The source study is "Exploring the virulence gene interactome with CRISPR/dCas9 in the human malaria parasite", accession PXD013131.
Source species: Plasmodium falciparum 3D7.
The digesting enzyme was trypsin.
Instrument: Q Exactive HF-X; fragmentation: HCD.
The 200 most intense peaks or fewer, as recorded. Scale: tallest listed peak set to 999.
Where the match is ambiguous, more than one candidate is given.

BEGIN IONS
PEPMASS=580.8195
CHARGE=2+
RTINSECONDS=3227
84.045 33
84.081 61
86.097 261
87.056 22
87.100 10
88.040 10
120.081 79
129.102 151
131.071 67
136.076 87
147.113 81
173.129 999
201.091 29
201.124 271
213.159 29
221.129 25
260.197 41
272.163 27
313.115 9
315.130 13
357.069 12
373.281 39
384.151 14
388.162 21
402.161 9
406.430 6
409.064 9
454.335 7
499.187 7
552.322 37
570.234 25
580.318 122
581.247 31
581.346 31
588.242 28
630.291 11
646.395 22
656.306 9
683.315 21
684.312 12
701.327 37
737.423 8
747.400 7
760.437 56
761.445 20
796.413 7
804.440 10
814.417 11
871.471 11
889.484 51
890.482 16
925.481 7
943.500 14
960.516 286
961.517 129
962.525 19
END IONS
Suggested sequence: TVAENSWILK
Assignment confidence: near certain
Precursor error: +0.6 ppm; Bond coverage: 7 of 9; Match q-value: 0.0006; From protein: Polyadenylate-binding protein-interacting protein 1, putative (PF3D7_1107300, Q8IIS9); Neutral mass: 1159.624 Da
Fragment matches: 147.113 (y(1)) | 260.197 (y(2)) | 373.281 (y(3)) | 646.395 (y(5)) | 760.437 (y(6)) | 889.484 (y(7)) | 960.516 (y(8)) | 201.124 (b(2)) | 272.163 (b(3)) | 129.102 (y(1)-18) | 871.471 (y(7)-18) | 173.129 (a(2)) | 315.130 (internal-AEN) | 388.162 (internal-NSW) | 402.161 (internal-AENS) | 84.045 (imm. E-18) | 84.081 (imm. K-17) | 86.097 (imm. L/I) | 87.056 (imm. N) | 87.100 (imm. L/I M+1) | 761.445 (y(6) M+1) | 890.482 (y(7) M+1) | 961.517 (y(8) M+1) | 962.525 (y(8) M+2)